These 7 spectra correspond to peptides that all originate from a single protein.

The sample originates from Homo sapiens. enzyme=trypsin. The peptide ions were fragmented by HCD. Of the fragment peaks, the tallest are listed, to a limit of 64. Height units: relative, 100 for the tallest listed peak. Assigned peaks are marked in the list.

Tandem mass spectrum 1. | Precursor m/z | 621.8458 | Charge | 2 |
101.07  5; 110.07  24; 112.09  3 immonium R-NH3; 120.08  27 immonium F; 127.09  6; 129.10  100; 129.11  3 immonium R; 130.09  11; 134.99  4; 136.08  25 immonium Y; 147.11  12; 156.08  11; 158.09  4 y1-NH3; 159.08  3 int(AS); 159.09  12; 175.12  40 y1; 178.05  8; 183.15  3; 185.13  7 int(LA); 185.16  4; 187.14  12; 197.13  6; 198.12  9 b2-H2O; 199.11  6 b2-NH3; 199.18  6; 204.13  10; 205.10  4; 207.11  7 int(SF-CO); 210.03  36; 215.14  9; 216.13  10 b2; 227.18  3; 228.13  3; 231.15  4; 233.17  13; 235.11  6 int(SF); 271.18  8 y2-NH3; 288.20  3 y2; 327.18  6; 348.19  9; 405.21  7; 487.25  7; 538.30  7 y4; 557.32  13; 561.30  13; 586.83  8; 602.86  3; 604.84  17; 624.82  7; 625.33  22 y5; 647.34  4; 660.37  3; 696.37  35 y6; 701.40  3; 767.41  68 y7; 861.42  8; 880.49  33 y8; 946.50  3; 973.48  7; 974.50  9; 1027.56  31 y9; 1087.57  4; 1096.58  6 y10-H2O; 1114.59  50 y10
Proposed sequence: KSFLAASSYIR
Confidence: 99%
Another precursor seems to contribute: IIRTSC(cam)GNALLVGVGGSGK, charge 3, m/z 620.34; its peaks: y1 147.11, y2 204.13, b2 227.18, y4 348.19, y5 405.21, y7 561.30, y8 660.37

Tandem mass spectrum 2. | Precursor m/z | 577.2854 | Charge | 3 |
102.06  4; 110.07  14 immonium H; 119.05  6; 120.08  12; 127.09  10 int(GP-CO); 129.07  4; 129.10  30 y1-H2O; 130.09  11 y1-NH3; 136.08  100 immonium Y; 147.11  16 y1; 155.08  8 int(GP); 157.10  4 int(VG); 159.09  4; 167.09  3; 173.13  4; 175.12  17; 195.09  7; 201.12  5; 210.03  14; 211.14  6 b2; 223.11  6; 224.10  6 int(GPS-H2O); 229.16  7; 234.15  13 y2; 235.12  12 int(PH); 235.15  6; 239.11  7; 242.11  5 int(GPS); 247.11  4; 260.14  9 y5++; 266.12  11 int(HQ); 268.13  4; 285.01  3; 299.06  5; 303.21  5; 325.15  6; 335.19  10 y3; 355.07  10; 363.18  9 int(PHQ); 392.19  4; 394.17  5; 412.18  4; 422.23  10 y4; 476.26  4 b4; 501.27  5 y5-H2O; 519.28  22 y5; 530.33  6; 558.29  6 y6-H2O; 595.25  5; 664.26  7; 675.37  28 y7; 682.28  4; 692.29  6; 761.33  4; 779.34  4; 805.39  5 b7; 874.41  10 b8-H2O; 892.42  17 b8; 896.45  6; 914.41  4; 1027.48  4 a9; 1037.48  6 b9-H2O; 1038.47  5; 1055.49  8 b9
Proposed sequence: LPHQVDDSYVGPSTSK
Confidence: 99%

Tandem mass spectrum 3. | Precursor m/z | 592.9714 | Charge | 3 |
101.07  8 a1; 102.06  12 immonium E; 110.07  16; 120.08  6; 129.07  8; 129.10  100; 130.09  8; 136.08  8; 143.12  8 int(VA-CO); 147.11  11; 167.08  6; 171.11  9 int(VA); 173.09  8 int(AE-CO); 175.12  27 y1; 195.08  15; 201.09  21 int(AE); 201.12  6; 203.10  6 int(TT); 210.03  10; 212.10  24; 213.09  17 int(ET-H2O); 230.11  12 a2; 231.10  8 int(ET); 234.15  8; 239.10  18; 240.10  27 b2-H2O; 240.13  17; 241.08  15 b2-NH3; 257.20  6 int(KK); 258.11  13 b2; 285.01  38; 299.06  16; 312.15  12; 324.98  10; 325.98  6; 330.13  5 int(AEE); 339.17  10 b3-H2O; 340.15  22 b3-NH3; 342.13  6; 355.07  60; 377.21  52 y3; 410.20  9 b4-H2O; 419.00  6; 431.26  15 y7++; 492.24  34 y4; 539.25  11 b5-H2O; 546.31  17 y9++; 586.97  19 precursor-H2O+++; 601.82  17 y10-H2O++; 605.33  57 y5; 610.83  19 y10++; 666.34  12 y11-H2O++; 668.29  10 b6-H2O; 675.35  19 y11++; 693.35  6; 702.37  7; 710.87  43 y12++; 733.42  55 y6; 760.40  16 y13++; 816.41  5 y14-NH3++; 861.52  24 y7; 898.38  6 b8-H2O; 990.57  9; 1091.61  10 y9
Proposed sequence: QEVAEETEKKIDTTR
Confidence: 99%

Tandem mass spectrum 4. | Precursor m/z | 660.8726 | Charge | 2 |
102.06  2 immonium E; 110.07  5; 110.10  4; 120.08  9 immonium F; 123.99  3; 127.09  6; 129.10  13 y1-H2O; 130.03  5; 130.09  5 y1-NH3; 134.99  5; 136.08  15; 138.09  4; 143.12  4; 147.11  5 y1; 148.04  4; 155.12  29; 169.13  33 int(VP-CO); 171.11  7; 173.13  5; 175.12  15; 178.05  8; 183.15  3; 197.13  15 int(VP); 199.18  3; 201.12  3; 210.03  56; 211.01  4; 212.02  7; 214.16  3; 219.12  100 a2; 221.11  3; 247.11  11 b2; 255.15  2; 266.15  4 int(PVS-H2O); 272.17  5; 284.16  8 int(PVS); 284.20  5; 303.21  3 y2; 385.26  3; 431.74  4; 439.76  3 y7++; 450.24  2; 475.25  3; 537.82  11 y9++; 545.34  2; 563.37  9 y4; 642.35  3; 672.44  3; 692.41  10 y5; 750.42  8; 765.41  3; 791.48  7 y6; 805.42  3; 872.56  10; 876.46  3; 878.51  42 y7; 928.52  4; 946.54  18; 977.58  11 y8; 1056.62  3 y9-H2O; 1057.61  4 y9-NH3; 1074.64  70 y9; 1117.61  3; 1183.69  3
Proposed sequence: M(ox)VPVSVEFIRK
Confidence: 99%

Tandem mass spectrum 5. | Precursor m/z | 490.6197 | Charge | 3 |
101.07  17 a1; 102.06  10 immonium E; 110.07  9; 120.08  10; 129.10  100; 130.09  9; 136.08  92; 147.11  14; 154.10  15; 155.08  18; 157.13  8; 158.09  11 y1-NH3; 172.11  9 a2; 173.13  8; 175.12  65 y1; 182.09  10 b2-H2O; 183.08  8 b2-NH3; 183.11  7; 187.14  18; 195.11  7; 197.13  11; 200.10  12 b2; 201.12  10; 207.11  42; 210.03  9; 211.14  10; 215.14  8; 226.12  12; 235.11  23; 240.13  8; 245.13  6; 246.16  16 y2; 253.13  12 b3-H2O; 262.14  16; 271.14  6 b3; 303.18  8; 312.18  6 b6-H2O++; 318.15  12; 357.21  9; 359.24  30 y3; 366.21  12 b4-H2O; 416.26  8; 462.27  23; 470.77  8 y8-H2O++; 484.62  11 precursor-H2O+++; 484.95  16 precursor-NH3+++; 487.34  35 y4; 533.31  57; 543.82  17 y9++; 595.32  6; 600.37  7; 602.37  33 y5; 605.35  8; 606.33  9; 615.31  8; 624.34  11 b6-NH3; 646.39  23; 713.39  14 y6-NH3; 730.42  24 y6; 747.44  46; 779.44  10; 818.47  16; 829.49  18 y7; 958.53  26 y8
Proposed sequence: QAALKEVQDKLAR
Confidence: 99%

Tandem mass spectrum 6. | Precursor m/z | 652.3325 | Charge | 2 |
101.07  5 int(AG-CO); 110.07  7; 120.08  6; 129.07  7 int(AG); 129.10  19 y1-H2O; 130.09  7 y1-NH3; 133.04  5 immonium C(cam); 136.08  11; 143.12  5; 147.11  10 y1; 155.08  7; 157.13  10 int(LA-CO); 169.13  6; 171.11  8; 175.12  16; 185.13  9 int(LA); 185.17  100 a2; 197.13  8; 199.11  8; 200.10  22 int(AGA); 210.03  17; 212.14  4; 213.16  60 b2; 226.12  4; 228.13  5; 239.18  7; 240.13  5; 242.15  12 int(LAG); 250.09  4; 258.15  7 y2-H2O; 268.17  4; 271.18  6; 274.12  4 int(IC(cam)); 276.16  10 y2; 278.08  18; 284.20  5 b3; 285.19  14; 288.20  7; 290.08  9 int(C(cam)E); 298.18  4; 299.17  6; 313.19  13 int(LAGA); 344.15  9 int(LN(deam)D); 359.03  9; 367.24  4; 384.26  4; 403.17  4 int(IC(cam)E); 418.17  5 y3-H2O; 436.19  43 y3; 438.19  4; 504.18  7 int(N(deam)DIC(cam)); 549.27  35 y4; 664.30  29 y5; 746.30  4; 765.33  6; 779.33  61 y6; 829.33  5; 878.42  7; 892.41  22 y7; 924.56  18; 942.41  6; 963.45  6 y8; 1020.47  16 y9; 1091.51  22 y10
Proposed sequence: VLAGALN(deam)DIC(cam)EK
Confidence: 99%

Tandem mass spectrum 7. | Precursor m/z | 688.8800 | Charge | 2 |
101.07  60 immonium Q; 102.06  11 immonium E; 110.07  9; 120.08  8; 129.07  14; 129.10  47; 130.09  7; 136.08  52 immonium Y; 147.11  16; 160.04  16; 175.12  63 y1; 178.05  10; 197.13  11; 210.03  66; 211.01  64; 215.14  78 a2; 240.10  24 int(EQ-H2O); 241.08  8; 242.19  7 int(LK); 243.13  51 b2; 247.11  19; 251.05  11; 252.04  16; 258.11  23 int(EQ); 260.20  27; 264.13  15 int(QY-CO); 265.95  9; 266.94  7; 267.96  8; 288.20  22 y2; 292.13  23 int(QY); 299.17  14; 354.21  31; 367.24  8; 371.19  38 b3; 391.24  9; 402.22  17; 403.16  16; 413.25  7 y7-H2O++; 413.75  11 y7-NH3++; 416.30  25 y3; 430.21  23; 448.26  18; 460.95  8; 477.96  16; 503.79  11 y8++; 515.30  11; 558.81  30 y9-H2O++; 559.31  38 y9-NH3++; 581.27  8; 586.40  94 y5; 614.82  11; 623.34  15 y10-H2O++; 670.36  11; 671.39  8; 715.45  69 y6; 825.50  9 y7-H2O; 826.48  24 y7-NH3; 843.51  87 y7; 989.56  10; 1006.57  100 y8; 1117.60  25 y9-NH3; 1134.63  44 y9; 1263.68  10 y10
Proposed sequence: IEQYQEGLKLR
Confidence: 99%

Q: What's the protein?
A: Dynein axonemal heavy chain 7 (DNAH7, Q8WXX0).